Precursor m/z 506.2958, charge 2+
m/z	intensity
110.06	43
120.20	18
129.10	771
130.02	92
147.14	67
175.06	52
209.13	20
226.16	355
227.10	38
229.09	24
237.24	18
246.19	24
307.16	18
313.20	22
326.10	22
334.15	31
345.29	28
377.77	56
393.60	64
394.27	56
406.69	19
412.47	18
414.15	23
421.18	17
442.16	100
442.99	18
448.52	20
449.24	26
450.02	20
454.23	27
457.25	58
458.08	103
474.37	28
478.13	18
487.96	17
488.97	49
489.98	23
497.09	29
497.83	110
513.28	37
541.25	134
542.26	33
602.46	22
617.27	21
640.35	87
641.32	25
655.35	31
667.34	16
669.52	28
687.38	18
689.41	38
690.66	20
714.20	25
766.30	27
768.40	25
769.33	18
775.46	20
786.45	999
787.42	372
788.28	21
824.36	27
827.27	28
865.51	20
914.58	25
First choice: PKPSQEVVK
Match confidence: confident, 99%
Elemental formula: C45H78N12O14 | Calculated mass: 1010.5760 Da | Bond coverage: 8 of 8 | Observed mass: 1010.577 Da | Termini: one end was not made by the enzyme | Order not fixed by the main ion series: none
Identified fragments: 786.45 y7, 129.10 y1-H2O, 787.42 y7 isotope, 226.16 b2, 458.08 y8++, 147.14 y1, 457.25 y4-NH3, 689.41 y6, 474.37 y4, 345.29 y3, 766.30 b7, 914.58 y8, 768.40 y7-H2O, 246.19 y2, 602.46 y5, 865.51 b8, 667.34 b6

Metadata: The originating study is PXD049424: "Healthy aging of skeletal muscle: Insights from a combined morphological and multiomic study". Source organism: Homo sapiens. The sample: material: skeletal muscle biopsy; clinical group: healthy (no neuromuscular disorder); extract: whole tissue protein lysate, tryptic digest. Protease used: trypsin. The spectra come from Orbitrap Fusion Lumos, and fragmentation was by HCD. The fragment scans are low resolution (about ±0.5 m/z).